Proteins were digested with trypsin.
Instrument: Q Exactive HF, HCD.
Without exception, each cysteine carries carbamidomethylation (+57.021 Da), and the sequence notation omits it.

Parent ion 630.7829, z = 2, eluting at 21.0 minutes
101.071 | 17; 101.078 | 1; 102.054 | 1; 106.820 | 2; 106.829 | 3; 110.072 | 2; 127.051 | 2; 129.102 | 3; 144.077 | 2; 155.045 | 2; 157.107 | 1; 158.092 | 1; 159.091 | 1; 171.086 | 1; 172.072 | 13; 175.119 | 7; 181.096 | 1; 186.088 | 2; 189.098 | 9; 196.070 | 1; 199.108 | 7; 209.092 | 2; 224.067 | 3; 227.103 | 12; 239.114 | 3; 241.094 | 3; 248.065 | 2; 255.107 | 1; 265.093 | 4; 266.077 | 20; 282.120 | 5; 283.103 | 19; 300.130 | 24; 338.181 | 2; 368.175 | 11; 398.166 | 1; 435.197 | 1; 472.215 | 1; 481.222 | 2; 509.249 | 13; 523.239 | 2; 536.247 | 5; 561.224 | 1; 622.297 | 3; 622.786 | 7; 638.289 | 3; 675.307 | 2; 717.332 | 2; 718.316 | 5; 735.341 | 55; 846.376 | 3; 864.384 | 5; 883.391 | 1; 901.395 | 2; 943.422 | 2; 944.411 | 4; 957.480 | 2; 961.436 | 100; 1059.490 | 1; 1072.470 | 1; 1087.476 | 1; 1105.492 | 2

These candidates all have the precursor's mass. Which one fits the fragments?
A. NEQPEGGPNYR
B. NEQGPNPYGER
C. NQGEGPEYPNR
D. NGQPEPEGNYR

D, NGQPEPEGNYR. Ion matches (b and y): 3 for A, 4 for B, 4 for C and 11 for D.

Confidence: almost certain, 99%
Assignments: 101.071 imm. Q | 102.054 imm. E | 144.077 a(2) | 155.045 b(2)-NH3 | 157.107 y(1)-H2O | 158.092 y(1)-NH3 | 172.072 b(2) | 175.119 y(1) | 186.088 int. GQ | 199.108 int. PE-CO | 209.092 int. PE-H2O | 227.103 int. PE | 282.120 b(3)-H2O | 283.103 b(3)-NH3 | 300.130 b(3) | 338.181 y(2) | 368.175 y(6)++ | 398.166 int. PEGN | 435.197 y(3)-NH3 | 472.215 y(8)-H2O++ | 481.222 y(8)++ | 509.249 y(4) | 536.247 y(9)-H2O++ | 638.289 y(5) | 717.332 y(6)-H2O | 718.316 y(6)-NH3 | 735.341 y(6) | 846.376 y(7)-H2O | 864.384 y(7) | 943.422 y(8)-H2O | 944.411 y(8)-NH3 | 961.436 y(8) | 1072.470 y(9)-NH3